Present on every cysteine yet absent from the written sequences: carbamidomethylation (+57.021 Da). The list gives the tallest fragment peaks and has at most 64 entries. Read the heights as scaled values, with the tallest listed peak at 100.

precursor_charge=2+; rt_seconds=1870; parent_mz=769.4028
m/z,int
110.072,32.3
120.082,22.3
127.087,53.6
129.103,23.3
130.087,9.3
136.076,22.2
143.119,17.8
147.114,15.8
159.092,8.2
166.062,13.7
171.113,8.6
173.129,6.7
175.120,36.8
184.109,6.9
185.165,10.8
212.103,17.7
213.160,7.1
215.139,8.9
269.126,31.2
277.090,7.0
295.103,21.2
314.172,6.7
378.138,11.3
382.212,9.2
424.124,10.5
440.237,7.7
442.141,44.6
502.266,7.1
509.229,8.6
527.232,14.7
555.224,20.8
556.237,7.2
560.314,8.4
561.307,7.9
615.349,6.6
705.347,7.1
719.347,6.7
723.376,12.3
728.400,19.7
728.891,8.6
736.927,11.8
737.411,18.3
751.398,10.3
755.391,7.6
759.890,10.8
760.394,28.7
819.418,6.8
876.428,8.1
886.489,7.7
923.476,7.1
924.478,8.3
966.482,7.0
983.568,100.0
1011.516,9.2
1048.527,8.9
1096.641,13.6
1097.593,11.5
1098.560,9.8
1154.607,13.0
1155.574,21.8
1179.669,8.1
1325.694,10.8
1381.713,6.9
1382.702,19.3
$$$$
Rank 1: (+27.99)-HEM(+15.99)LPASLIQAQR (90%)
Modifications: formylation on the N-terminus and oxidation on M3; Calculated mass: 1536.7719 Da; Error: +12.5 ppm; Matched intensity: 37%; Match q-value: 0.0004; Protein: 6-phosphogluconate dehydrogenase, decarboxylating (PGD, P52209); Neutral mass: 1536.791 Da
Identified fragments:
175.12 y(1)
502.27 y(4)
615.35 y(5)
983.57 y(9)
1096.64 y(10)
166.06 b(1)
295.10 b(2)
442.14 b(3)
555.22 b(4)
277.09 b(2)-H2O
424.12 b(3)-H2O
527.23 a(4)
760.39 p-H2O++
110.07 imm. H

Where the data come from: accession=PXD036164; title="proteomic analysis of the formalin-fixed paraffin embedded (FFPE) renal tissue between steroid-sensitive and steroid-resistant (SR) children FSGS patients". The biological source of the sample is Homo sapiens. Conditions of this sample: material: kidney biopsy, formalin-fixed paraffin-embedded; clinical group: focal segmental glomerulosclerosis (children). enzyme=trypsin. Instrument and fragmentation method: Q Exactive HF, HCD.